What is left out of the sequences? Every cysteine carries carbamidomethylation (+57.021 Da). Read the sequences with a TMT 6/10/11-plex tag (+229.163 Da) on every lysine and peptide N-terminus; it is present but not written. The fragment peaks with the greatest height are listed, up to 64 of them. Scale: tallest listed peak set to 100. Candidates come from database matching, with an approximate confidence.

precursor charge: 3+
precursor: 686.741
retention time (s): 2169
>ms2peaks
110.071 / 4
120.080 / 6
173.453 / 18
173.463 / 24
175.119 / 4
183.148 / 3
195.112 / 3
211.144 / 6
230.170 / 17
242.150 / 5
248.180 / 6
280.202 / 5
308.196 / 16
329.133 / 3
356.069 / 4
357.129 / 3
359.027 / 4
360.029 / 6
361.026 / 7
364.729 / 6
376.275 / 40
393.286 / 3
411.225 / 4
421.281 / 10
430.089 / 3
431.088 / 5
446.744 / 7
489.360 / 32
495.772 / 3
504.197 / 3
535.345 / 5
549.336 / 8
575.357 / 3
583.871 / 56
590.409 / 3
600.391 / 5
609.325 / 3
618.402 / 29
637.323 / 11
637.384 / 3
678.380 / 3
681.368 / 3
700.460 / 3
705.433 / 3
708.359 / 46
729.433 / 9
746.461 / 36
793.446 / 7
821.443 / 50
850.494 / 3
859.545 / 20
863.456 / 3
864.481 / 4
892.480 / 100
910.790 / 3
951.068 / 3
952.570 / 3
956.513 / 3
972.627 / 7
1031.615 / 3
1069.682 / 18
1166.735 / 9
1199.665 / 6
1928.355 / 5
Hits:
1. FMEAIAPPLLQELK: 0.99
Chemical formula: C91[13C]8H162N18[15N]2O24S
Monoisotopic mass: 2057.2001 Da
Cleavages seen: 11 of 13
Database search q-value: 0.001
Protein: Fatty acid synthase (FASN, P49327)
Position in protein: 686-699
Protein's organism: Homo sapiens
Order taken from the database: F1-E3
Ions assigned:
m/z 892.480: b6
m/z 583.871: y8(2+)
m/z 821.443: b5
m/z 708.359: b4
m/z 376.275: y1
m/z 746.461: y4
m/z 489.360: y2
m/z 618.402: y3
m/z 859.545: y5
m/z 1069.682: y7
m/z 230.170: whole tag
m/z 308.196: internal PPL
m/z 637.323: b3
m/z 421.281: internal PPLL
m/z 729.433: y4-NH3
m/z 1166.735: y8
m/z 549.336: internal PPLLQ
m/z 972.627: y6
m/z 793.446: a5
m/z 1199.665: b9
m/z 120.080: immonium F
m/z 364.729: y4-H2O(2+)
m/z 211.144: internal PL
m/z 242.150: internal LQ
m/z 600.391: y3-H2O
m/z 535.345: y7(2+)
m/z 864.481: a6
m/z 575.357: y8-NH3(2+)
m/z 183.148: internal PL-CO
m/z 678.380: internal PPLLQE
m/z 195.112: internal PP
m/z 609.325: a3

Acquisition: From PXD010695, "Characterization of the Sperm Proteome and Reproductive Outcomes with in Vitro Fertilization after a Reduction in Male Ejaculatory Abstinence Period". The biological source of the sample is Homo sapiens. Experimental condition: material: sperm from semen; clinical group: normal. Proteins were subjected to digestion with trypsin. Peptides were fragmented with HCD and the spectra were recorded on Orbitrap Fusion.